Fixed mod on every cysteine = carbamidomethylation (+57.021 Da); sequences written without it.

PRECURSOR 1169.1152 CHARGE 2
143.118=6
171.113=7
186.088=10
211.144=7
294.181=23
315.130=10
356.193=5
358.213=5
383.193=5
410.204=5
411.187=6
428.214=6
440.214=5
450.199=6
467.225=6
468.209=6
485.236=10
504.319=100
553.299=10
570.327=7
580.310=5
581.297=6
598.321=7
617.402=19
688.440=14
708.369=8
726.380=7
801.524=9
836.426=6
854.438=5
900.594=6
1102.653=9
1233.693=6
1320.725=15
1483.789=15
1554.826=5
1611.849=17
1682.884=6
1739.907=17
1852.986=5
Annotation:
143.118 → a2
171.113 → b2
186.088 → GQ internal
211.144 → LP internal
294.181 → y2
315.130 → GQE internal
356.193 → b4
358.213 → PIF internal
428.214 → IGQE internal
467.225 → b5-H2O
468.209 → b5-NH3
485.236 → b5
504.319 → y4
570.327 → a6
580.310 → b6-H2O
581.297 → b6-NH3
598.321 → b6
617.402 → y5
688.440 → y6
708.369 → b8-H2O
726.380 → b8
801.524 → y7
836.426 → b10-H2O
854.438 → b10
900.594 → y8
1102.653 → y10
1233.693 → y11
1320.725 → y12
1483.789 → y13
1554.826 → y14
1611.849 → y15
1682.884 → y16
1739.907 → y17
1852.986 → y18
Leading candidate: GIGQELGAGAYSMSDVLALPIFK
Est. probability: 0.99
Other candidates: none
Molecular formula: C106H169N25O32S | Theoretical neutral mass: 2336.2086 Da | Mass error: +3.1 ppm | Cleavages seen: 17 of 22

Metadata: Species of origin: Homo sapiens. Acquired with HCD fragmentation.